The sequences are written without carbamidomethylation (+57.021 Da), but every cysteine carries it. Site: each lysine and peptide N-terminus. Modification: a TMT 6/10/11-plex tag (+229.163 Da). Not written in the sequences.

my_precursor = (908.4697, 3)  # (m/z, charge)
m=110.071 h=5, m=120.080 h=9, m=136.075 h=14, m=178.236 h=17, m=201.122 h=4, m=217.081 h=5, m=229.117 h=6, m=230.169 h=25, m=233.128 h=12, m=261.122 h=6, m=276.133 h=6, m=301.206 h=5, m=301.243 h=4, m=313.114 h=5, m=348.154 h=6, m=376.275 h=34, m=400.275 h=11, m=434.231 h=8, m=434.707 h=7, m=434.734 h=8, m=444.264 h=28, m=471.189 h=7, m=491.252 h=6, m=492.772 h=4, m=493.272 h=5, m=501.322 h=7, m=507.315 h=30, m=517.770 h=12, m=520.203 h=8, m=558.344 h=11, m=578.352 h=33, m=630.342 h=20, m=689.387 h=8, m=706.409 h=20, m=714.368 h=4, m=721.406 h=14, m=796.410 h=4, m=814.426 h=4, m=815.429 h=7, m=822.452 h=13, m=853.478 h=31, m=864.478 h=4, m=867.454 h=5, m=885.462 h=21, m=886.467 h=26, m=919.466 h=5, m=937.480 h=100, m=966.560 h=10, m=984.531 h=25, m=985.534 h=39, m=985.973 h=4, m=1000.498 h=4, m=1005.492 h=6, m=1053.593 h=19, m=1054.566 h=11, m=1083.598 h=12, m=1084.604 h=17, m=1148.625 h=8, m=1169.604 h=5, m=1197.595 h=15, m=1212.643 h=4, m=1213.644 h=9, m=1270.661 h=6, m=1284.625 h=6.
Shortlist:
#1 AVTGYTDPYSGDTISLFQAMK: 99%
Modifications: only the fixed ones
Theoretical neutral mass: 2722.3930 Da
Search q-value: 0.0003
Source protein: Plectin (PYGM, A0ABI7VTX6)
Residues: 3818-3838
Taxon: Felis catus
Observed mass: 2722.387 Da
Residues the ladder does not order: P8-Y9, G11-I14
Fragment ions: y1 +K (376.275); y2 +M (507.315); y3 +A (578.352); y4 +Q (706.409); y5 +F (853.478); y6 +L (966.560); y7 +S (1053.593); b1 +A (301.206); b2 +V (400.275); b3 +T (501.322); b4 +G (558.344); b5 +Y (721.406); b6 +T (822.452); b7 +D (937.480); b9 +PY (1197.595); b10 +S (1284.625); y4-NH3 (689.387); b7-H2O (919.466); a9 (1169.604); int VT (201.122); int TD (217.081); int PY-CO (233.128); int PY (261.122); int FQ (276.133); int PYS (348.154); int PYSGD (520.203); immonium F (120.080); immonium Y (136.075); intact tag (230.169)

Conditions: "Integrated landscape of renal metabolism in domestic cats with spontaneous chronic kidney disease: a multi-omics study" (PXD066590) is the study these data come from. Organism: Felis catus. Recorded for this sample: material: kidney cortex. Proteolysis: trypsin. Tandem mass spectra were obtained on Orbitrap Fusion Lumos.